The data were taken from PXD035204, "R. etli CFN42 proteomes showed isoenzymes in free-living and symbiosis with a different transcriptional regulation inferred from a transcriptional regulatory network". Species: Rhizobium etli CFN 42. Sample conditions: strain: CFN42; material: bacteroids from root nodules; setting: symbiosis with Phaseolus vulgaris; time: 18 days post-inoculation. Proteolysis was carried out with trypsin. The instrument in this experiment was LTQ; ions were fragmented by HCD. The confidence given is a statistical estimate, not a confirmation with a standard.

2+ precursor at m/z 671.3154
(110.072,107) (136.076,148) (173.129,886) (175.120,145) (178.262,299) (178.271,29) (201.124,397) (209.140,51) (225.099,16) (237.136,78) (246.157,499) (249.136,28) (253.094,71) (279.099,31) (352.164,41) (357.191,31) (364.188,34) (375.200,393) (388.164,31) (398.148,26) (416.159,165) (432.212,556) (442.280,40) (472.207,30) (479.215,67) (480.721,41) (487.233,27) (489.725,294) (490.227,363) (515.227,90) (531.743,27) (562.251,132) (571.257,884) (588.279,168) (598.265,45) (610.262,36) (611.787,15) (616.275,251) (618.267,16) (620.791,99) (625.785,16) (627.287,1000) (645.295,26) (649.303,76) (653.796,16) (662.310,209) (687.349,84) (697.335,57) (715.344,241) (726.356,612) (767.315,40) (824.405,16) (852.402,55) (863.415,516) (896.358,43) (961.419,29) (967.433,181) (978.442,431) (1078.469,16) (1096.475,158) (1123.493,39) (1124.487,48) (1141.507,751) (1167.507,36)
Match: TVYDHVHDEAR - 99%
Modified residues: none
Monoisotopic mass: 1340.6109 Da
Precursor error: +4.0 ppm
Cleavages seen: 10 of 10
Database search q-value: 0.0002
From protein: Dihydrodipicolinate synthase protein (dapAb, Q2K1W0)
Position in protein: 224-234
Organism: Rhizobium etli
Order not shown by the fragments: none
Peak assignments:
(110.072,107)(immonium H) (136.076,148)(immonium Y) (173.129,886)(a2) (175.120,145)(y1) (178.262,299)(n/a) (178.271,29)(n/a) (201.124,397)(b2) (209.140,51)(int HV-CO) (225.099,16)(int DH-CO) (237.136,78)(int HV) (246.157,499)(y2) (249.136,28)(n/a) (253.094,71)(int DH) (279.099,31)(int YD) (352.164,41)(int DHV) (357.191,31)(y3-H2O) (364.188,34)(b3) (375.200,393)(y3) (388.164,31)(n/a) (398.148,26)(n/a) (416.159,165)(int YDH) (432.212,556)(y7++) (442.280,40)(n/a) (472.207,30)(n/a) (479.215,67)(b4) (480.721,41)(y8-H2O++) (487.233,27)(n/a) (489.725,294)(y8++) (490.227,363)(y4) (515.227,90)(int VYDH) (531.743,27)(n/a) (562.251,132)(y9-H2O++) (571.257,884)(y9++) (588.279,168)(a5) (598.265,45)(b5-H2O) (610.262,36)(y5-NH3) (611.787,15)(y10-H2O++) (616.275,251)(b5) (618.267,16)(n/a) (620.791,99)(y10++) (625.785,16)(n/a) (627.287,1000)(y5) (645.295,26)(n/a) (649.303,76)(n/a) (653.796,16)(n/a) (662.310,209)(precursor-H2O++) (687.349,84)(a6) (697.335,57)(b6-H2O) (715.344,241)(b6) (726.356,612)(y6) (767.315,40)(n/a) (824.405,16)(a7) (852.402,55)(b7) (863.415,516)(y7) (896.358,43)(n/a) (961.419,29)(y8-NH3) (967.433,181)(b8) (978.442,431)(y8) (1078.469,16)(b9-H2O) (1096.475,158)(b9) (1123.493,39)(y9-H2O) (1124.487,48)(y9-NH3) (1141.507,751)(y9) (1167.507,36)(b10)